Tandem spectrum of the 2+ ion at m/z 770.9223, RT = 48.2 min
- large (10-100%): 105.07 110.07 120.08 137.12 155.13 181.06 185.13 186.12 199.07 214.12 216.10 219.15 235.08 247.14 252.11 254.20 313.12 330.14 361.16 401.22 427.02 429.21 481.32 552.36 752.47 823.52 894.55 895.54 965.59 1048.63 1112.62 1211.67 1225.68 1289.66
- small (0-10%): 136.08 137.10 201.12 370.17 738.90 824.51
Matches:
1. SQNVM[+15.9949]AAASIANIVK[+8.0142] [90%]
Mods: oxidation on M5 and a heavy SILAC label on K15
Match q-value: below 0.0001
From protein: T-complex protein 1 subunit alpha (TCP1, P17987)
Precursor neutral mass: 1539.830 Da
Residues whose order the peaks leave open: S1-Q2, S9-I10, N12-I13
Matched peaks:
216.10 b2
330.14 b3
965.59 y10
1112.62 y11
894.55 y9
823.52 y8
186.12 internal-NV-CO
1048.63 y11-CH4SO
552.36 y5
254.20 y2
401.22 a4
313.12 b3-NH3
361.16 internal-NVM[+15.9949]
155.13 y1
752.47 y7
199.07 b2-NH3
137.12 y1-H2O
185.13 internal-IA
429.21 b4
481.32 y4
214.12 internal-NV
201.12 internal-SI

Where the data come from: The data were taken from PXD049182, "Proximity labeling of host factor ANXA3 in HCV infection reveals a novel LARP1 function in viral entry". Sample details: organism: Homo sapiens; hepatitis C virus; strain: Huh7.5; material: cell lysate streptavidin pull-down; extract: biotinylated proteins, streptavidin enrichment, in-gel trypsin digest. Enzymatic digestion was performed using trypsin. Spectra from Q Exactive, fragmentation method HCD.